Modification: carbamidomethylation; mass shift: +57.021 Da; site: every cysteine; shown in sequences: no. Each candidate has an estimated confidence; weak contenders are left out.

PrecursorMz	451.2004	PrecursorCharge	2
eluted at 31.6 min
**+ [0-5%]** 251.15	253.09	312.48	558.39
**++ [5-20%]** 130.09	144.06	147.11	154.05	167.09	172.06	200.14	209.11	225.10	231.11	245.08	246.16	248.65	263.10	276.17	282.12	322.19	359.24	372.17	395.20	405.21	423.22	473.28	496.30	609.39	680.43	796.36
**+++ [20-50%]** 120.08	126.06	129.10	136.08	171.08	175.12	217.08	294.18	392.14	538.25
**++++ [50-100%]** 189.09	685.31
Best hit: SEFDEFK
Est. probability: 99%
Formula: C41H56N8O15
Error: -0.3 ppm
Bond coverage: 5 of 6
Protein: Propionyl CoA carboxylase beta subunit (lpg1827, Q5ZUH1)
Protein positions: 314-320
Neutral mass: 900.386 Da
Fragment assignments:
147.11 → y1
294.18 → y2
423.22 → y3
538.25 → y4
685.31 → y5
217.08 → b2
129.10 → y1-H2O
130.09 → y1-NH3
276.17 → y2-H2O
405.21 → y3-H2O
796.36 → y6-H2O
189.09 → a2
245.08 → int(DE)
263.10 → int(FD)
392.14 → int(EFD)
120.08 → F immonium

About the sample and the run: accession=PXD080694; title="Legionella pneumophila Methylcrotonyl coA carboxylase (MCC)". The study covers Legionella pneumophila subsp. pneumophila and Legionella pneumophila subsp. pneumophila str. Philadelphia 1. Recorded for this sample: strain: Philadelphia 1 (ATCC 33152); extract: StrepXT affinity purification, SDS-PAGE gel band. Peptides were generated by digestion with trypsin. MS/MS acquired on Orbitrap Exploris 240.